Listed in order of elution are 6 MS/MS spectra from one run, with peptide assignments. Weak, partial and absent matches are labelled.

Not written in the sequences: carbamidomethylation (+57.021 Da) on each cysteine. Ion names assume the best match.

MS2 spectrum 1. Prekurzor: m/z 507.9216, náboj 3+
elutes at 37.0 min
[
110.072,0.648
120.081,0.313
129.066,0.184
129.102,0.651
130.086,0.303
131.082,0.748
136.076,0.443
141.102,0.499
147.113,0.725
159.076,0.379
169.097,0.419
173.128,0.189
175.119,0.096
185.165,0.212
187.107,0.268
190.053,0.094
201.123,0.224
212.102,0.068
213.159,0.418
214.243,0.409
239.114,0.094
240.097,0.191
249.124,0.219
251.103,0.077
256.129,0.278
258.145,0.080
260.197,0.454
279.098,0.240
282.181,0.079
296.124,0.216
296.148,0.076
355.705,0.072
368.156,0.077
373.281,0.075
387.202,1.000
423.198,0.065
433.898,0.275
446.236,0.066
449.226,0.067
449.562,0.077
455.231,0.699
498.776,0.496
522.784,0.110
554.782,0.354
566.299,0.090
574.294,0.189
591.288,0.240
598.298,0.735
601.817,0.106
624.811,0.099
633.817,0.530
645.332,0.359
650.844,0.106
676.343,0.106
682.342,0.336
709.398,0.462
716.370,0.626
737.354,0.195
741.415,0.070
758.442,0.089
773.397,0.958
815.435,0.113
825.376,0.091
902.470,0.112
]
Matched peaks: 175.119 y1+ | 676.343 y6+ | 773.397 y7+ | 387.202 y7++ | 554.782 y10++ | 598.298 y11++ | 633.817 y12++ | 682.342 y13++ | 455.231 y13+++ | 159.076 b2+ | 256.129 b3+ | 709.398 y7-CH4SO+ | 522.784 y10-CH4SO++ | 566.299 y11-CH4SO++ | 601.817 y12-CH4SO++ | 624.811 y12-H2O++ | 131.082 a2+ | 423.198 internal SPTH | 591.288 internal PASPTH | 110.072 H immonium
Plausible peptides:
1. SAPASPTHPGLM[Oxidation]SPR | 99%
Matched intensity: 44%
Probably co-isolated: LSVAAQEAAR [z=2] - 201.123 b2+ | 446.236 y4+ | 574.294 y5+ | 645.332 y6+ | 716.370 y7+ | 815.435 y8+ | 902.470 y9+

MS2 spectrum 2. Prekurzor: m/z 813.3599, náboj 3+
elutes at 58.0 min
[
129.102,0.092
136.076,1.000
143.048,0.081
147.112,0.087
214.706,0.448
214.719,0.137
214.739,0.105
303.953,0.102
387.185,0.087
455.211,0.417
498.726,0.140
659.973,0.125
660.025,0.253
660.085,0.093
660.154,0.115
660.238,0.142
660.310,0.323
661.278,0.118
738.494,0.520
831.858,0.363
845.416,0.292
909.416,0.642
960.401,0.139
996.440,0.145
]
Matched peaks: 147.112 y1+ | 909.416 y8+ | 455.211 y8++ | 996.440 y9+ | 498.726 y9++ | 661.278 b8+ | 129.102 y1-H2O+ | 845.416 y8-CH4SO+ | 387.185 internal GIDT | 136.076 Y immonium
Plausible peptides:
1. GGSSDSGIDTTLYTSSPSCM[Oxidation]SLAK | 60%

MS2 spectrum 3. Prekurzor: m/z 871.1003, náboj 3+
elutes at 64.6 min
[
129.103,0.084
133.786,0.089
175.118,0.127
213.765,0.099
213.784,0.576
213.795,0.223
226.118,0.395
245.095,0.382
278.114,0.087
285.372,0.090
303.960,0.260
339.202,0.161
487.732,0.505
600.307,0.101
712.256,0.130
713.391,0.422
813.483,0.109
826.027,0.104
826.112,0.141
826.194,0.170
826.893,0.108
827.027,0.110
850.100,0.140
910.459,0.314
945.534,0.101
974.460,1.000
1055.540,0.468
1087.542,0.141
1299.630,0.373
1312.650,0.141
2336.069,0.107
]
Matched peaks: 175.118 y1+ | 974.460 y8+ | 487.732 y8++ | 1087.542 y9+ | 1312.650 y11+ | 600.307 b6+ | 713.391 b7+ | 1055.540 b11+ | 1299.630 b13+ | 910.459 y8-CH4SO+ | 226.118 internal PQ | 245.095 internal PM[Oxidation] | 339.202 internal PQL
Plausible peptides:
1. RAGSVELPASSPM[Oxidation]PQLPPDTLEM[Oxidation]R | 90%
Matched intensity: 62%

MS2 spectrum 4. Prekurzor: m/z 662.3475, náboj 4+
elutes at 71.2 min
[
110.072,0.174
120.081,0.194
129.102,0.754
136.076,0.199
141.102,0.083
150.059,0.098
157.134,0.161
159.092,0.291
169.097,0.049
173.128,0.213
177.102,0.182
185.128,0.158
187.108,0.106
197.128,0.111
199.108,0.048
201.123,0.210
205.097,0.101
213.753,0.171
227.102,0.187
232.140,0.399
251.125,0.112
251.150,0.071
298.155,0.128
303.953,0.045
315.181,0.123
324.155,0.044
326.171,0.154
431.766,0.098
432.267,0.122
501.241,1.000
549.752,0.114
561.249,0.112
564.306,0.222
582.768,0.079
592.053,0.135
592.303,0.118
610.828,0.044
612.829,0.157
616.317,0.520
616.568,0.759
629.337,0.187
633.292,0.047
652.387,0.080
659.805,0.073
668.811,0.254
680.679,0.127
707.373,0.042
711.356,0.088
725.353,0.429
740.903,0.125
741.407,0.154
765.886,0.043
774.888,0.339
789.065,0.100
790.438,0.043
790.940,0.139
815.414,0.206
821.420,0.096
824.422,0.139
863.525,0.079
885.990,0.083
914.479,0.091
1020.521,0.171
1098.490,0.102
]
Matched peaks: 232.140 y2+ | 501.241 y5+ | 251.125 y5++ | 629.337 y6+ | 815.414 y7+ | 914.479 y8+ | 707.373 y13++ | 1020.521 y18++ | 680.679 y18+++ | 789.065 y21+++ | 592.053 y21++++ | 821.420 y22+++ | 616.317 y22++++ | 185.128 b2+ | 725.353 b13++ | 157.134 a2+ | 324.155 internal PPE | 326.171 internal PEV | 110.072 H immonium | 136.076 Y immonium | 159.092 W immonium | 592.303 y21++++ isotope | 616.568 y22++++ isotope
Plausible peptides:
1. LAPPEVPQTYHDTALVVWKPGDGR | 90%
Matched intensity: 50%

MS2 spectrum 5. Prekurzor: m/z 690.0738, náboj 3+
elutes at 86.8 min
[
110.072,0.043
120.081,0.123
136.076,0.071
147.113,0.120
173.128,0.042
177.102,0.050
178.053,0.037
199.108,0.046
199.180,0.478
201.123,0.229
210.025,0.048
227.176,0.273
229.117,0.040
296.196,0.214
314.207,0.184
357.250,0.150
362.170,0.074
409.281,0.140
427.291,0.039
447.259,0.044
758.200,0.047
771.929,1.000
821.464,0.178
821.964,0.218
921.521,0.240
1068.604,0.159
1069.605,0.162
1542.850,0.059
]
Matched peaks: 147.113 y1+ | 357.250 y3+ | 1068.604 y9+ | 1542.850 y13+ | 771.929 y13++ | 821.464 y14++ | 921.521 y16++ | 227.176 b2+ | 314.207 b3+ | 427.291 b4+ | 296.196 b3-H2O+ | 409.281 b4-H2O+ | 199.180 a2+ | 173.128 internal LS-CO | 199.108 internal PT | 201.123 internal LS | 362.170 internal PTY | 136.076 Y immonium | 821.964 y14++ isotope | 1069.605 y9+ isotope
Plausible peptides:
1. LLSLVPTYIPDREITPLK | 90%
Matched intensity: 90%

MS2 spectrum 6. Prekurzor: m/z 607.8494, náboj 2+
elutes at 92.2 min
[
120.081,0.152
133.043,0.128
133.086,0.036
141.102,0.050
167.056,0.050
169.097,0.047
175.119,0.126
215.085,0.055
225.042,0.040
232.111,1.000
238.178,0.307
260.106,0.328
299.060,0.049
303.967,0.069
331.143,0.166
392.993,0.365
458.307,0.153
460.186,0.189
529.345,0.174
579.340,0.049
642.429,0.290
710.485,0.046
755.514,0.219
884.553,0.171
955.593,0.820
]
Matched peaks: 175.119 y1+ | 458.307 y4+ | 529.345 y5+ | 642.429 y6+ | 755.514 y7+ | 884.553 y8+ | 955.593 y9+ | 260.106 b2+ | 331.143 b3+ | 460.186 b4+ | 133.043 a1+ | 232.111 a2+
Plausible peptides:
1. CVAEIIAGLIR | 99%
Matched intensity: 74%

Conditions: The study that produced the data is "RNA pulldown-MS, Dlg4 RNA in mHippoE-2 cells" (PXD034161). In terms of species, the sample is from Mus musculus. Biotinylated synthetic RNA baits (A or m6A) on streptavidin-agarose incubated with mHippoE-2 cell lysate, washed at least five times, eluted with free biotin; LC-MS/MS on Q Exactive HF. Sample details: strain: mHippoE-2; material: hippocampal cell line lysate; extract: RNA pulldown, streptavidin-agarose, biotin elution. Protein digestion was performed with trypsin. Run on Q Exactive HF.